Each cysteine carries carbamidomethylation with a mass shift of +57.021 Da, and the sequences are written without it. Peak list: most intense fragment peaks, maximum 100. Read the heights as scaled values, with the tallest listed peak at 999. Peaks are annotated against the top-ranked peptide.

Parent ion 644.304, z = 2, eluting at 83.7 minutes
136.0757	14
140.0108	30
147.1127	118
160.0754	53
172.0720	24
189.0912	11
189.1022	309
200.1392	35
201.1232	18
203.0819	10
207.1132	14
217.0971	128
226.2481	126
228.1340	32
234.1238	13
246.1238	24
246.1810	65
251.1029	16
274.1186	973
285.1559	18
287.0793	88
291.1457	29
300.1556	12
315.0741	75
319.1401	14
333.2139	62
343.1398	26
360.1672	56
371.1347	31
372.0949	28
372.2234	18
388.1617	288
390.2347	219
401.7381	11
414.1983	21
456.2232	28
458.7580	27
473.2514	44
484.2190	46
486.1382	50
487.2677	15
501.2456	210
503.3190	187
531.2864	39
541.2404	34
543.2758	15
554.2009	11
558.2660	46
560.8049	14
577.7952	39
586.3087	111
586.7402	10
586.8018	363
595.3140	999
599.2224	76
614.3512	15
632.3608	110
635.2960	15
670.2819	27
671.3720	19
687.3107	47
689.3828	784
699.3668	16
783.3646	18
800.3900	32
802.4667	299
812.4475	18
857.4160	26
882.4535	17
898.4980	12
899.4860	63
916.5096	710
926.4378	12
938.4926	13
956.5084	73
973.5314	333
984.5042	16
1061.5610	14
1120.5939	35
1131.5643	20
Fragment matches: 147.1127 = y1 +K, 246.1810 = y2 +V, 333.2139 = y3 +S, 390.2347 = y4 +G, 503.3190 = y5 +I, 632.3608 = y6 +E, 689.3828 = y7 +G, 802.4667 = y8 +L, 401.7381 = y8^2+, 916.5096 = y9 +N, 458.7580 = y9^2+, 973.5314 = y10 +G, 487.2677 = y10^2+, 1120.5939 = y11 +F, 560.8049 = y11^2+, 315.0741 = b2 +S[Phospho]F, 372.0949 = b3 +G, 486.1382 = b4 +N, 599.2224 = b5 +L, 372.2234 = y4-H2O, 614.3512 = y6-H2O, 671.3720 = y7-H2O, 898.4980 = y9-H2O, 899.4860 = y9-NH3, 956.5084 = y10-NH3, 217.0971 = b2-H3PO4, 274.1186 = b3-H3PO4, 388.1617 = b4-H3PO4, 501.2456 = b5-H3PO4, 558.2660 = b6-H3PO4, 687.3107 = b7-H3PO4, 800.3900 = b8-H3PO4, 857.4160 = b9-H3PO4, 140.0108 = a1, 287.0793 = a2, 595.3140 = prec-H3PO4^2+, 635.2960 = prec-H2O^2+, 172.0720 = GN internal, 200.1392 = NL-CO internal, 228.1340 = NL internal, 285.1559 = GNL internal, 300.1556 = LGE internal, 319.1401 = FGN internal, 414.1983 = NLGE internal
Putative IDs:
- S[Phospho]FGNLGEIGSVK: secure, 99%
Modifications: phosphorylation on S1; Calculated monoisotopic mass: 1286.5908 Da; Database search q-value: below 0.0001; Measured neutral mass: 1286.593 Da

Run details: Sample organism: Arabidopsis thaliana. Conditions of this sample: strain: Col-0; genotype: wild type; material: root; treatment: abscisic acid (ABA); dose: 50 µM; time: 0 min; extract: phosphopeptide enrichment (HAMMOC). Cleaved with trypsin. Precursors were fragmented using HCD; instrument: Q Exactive.